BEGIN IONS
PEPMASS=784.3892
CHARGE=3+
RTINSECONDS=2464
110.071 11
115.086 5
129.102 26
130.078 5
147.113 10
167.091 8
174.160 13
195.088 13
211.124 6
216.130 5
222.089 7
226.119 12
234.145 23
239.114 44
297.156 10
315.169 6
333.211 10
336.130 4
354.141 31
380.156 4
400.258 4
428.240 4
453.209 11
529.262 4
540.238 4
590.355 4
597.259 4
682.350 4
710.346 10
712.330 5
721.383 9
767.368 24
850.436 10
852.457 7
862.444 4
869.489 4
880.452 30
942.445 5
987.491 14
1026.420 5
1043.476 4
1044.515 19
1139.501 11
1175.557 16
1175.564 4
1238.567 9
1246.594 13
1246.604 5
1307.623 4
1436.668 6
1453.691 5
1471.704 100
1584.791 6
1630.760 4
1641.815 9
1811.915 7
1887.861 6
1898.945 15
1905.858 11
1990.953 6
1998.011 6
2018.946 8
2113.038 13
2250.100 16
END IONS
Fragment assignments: 147.113 (y1 +K); 234.145 (y2 +S); 333.211 (y3 +V); 590.355 (y6 +SGI); 721.383 (y7 +M); 850.436 (y8 +E); 987.491 (y9 +H); 1044.515 (y10 +G); 1175.557 (y11 +M); 1246.594 (y12 +A); 1471.704 (y14 +PQ); 1584.791 (y15 +L); 1641.815 (y16 +G); 1811.915 (y18 +GL); 1898.945 (y19 +S); 1998.011 (y20 +V); 2113.038 (y21 +D); 2250.100 (y22 +H); 239.114 (b2 +TH); 354.141 (b3 +D); 453.209 (b4 +V); 540.238 (b5 +S); 597.259 (b6 +G); 710.346 (b7 +L); 767.368 (b8 +G); 880.452 (b9 +L); 1630.760 (b16); 1905.858 (b19 +MSG); 2018.946 (b20 +I); 129.102 (y1-H2O); 1453.691 (y14-H2O); 336.130 (b3-H2O); 862.444 (b9-H2O); 1887.861 (b19-H2O); 682.350 (a7); 852.457 (a9); 1990.953 (a20); 167.091 (internal GH-CO); 195.088 (internal GH); 226.119 (internal PQ); 297.156 (internal PQA); 110.071 (imm H)
Ranking:
1. THDVSGLGLPQAMGHEMSGIVSK, probability 0.99
Mods: none
Backbone bonds with an ion: 20 of 22
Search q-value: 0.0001
Neutral mass: 2350.146 Da

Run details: Protein digestion was performed with trypsin.